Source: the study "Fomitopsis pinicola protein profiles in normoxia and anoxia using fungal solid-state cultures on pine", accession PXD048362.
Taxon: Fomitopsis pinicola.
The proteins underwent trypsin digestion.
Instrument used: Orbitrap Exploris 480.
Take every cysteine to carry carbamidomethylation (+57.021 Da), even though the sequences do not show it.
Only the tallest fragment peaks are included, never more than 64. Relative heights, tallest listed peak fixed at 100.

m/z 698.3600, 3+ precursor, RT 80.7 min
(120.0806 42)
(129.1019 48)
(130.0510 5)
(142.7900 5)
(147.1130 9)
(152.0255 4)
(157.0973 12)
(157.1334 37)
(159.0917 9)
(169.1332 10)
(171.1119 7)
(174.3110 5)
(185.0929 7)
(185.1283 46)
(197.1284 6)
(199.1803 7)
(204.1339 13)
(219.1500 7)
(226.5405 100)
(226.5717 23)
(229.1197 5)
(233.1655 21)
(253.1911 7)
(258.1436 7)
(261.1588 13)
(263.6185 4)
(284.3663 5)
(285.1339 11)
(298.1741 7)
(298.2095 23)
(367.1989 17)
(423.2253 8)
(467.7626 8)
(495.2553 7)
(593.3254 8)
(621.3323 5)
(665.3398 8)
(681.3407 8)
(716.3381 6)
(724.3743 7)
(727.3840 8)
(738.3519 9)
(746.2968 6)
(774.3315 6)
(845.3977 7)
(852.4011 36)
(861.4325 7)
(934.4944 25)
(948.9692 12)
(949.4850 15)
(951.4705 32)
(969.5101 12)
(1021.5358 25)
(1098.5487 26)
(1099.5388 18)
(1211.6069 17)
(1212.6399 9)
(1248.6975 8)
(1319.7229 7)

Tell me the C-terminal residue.
That is lysine (K).

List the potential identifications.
{"VPSTEMEAVKSPLMGLFEK": "99%"}

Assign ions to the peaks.
129.10: y1-H2O; 120.08: imm. F; 1021.54: y9; 934.49: y8; 367.20: b4-H2O; 948.97: y17++; 169.13: a2; 147.11: y1; 1248.70: y11; 467.76: y8++; 665.34: y18+++; 423.23: y3; 593.33: y5; 258.14: y2-H2O; 298.17: internal-SPL; 1319.72: y12; 724.37: y6; 197.13: b2; 774.33: b7